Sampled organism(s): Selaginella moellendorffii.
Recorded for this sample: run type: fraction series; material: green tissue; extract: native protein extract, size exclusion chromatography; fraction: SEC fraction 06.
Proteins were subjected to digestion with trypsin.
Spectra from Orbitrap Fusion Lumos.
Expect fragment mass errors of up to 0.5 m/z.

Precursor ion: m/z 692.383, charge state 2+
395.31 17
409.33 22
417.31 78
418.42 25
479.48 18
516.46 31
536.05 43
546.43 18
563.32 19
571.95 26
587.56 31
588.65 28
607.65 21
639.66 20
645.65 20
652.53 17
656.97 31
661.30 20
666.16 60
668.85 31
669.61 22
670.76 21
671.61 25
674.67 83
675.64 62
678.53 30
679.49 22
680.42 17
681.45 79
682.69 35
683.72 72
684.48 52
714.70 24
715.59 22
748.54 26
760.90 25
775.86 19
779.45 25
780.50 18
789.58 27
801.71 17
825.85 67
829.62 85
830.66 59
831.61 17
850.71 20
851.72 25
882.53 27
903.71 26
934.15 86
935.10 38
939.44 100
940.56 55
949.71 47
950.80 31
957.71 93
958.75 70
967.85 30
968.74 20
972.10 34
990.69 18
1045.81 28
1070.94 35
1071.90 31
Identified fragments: 409.33 = b4-H2O; 417.31 = y3; 418.42 = y3 13C; 479.48 = y8++; 516.46 = y4; 536.05 = y9++; 587.56 = y5; 652.53 = b6-NH3; 683.72 = p-H2O++; 715.59 = y6; 829.62 = y7; 830.66 = y7 13C; 949.71 = b9-H2O; 950.80 = b9-H2O 13C; 957.71 = y8; 958.75 = y8 13C; 1070.94 = y9
Peptide call: ELALQNQAVLER
Match probability: 0.99
Molecular formula: C59H102N18O20
Neutral mass: 1382.751 Da
Stretches of unproven order: E1-A3, L10-R12